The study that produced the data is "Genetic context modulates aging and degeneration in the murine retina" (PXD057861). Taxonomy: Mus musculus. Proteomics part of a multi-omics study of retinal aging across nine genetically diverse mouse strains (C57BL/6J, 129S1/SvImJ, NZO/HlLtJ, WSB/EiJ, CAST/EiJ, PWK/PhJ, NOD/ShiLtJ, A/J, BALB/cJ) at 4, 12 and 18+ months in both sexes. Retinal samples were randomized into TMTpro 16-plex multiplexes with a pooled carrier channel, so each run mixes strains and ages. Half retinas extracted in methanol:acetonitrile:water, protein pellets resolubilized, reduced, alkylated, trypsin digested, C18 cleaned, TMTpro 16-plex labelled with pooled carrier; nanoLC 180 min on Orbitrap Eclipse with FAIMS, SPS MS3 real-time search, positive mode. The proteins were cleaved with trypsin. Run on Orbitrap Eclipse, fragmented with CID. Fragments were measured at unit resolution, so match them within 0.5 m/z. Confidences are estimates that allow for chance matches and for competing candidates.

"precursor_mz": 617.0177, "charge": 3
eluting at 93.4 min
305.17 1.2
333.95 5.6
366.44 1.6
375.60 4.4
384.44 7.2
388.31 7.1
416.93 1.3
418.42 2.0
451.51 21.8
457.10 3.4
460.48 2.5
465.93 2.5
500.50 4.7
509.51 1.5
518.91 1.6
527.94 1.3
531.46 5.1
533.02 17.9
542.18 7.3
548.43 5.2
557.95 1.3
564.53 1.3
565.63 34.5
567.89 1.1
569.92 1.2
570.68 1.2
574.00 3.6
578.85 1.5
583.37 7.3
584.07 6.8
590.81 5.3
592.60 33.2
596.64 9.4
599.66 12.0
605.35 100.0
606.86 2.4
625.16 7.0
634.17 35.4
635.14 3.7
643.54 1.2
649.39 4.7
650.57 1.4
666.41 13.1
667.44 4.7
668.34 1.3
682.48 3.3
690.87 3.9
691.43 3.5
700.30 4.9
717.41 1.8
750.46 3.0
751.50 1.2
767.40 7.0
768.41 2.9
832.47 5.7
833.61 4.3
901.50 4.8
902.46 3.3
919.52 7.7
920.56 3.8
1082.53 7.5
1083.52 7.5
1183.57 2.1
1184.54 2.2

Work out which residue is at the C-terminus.
That is lysine (K).

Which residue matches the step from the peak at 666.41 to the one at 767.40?
The distance between the peaks is 100.99, which fits the residue mass of threonine (T), 101.05.

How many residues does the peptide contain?
10 residues long.

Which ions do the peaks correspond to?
{"b1": 418.42, "y1 or b5-H2O++": 451.51, "b5++": 460.48, "y5++": 465.93, "b2": 531.46, "b6-H2O++": 533.02, "y2-NH3": 548.43, "y2": 565.63, "b7++": 592.60, "b8-H2O++": 634.17, "y3-NH3": 649.39, "y3-NH3 13C": 650.57, "y3": 666.41, "y3 13C": 667.44, "y4-NH3": 750.46, "y4-NH3 13C": 751.50, "y4": 767.40, "y4 13C": 768.41, "b4": 832.47, "b5-H2O": 901.50, "b5-H2O 13C": 902.46, "b5": 919.52, "b5 13C": 920.56, "b6": 1082.53, "b7": 1183.57}

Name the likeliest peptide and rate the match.
1. [TMTpro]-IIWDSYTTNK[TMTpro], 99%

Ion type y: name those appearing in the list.
y2, y3, y4 and y5.

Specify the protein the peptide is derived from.
Guanine nucleotide-binding protein G(I)/G(S)/G(T) subunit beta-2 (Gnb2, P62880), residues 80 to 89 (not unique: other genes encoding it, 2).

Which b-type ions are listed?
b1, b2, b4, b5, b6 and b7.